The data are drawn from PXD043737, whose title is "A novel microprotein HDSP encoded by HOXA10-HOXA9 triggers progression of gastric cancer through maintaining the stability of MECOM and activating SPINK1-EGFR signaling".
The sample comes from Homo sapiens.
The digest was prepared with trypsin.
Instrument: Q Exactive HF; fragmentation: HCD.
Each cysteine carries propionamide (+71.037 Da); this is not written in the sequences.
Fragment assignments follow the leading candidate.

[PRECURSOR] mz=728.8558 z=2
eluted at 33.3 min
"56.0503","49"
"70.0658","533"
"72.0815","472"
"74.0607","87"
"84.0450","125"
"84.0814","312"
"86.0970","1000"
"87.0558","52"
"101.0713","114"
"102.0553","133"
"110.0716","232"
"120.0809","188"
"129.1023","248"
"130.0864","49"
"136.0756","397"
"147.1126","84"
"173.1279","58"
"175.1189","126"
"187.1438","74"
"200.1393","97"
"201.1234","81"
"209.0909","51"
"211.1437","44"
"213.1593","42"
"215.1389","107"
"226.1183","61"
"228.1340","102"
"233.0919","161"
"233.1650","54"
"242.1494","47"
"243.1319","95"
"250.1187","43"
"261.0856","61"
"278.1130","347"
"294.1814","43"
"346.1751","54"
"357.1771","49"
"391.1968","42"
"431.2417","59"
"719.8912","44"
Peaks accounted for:
L/I immonium 86.0970
Y immonium 136.0756
b2 278.1130
K-NH3 immonium 84.0814
y1-H2O 129.1023
H immonium 110.0716
F immonium 120.0809
E immonium 102.0553
E-H2O immonium 84.0450
int(LT) 215.1389
int(NL) 228.1340
int(NL-CO) 200.1393
int(LE) 243.1319
T immonium 74.0607
y1 147.1126
int(LT-CO) 187.1438
b2-NH3 261.0856
y3 431.2417
N immonium 87.0558
int(NLE) 357.1771
y1-NH3 130.0864
a2 250.1187
y2 294.1814
b3 391.1968
Call: YNLELTYEHFK - 0.99
Precursor error: -4.4 ppm
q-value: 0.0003
Source protein: tRNA (guanine(37)-N(1))-methyltransferase (TRMT5, Q32P41)
Taxon: Homo sapiens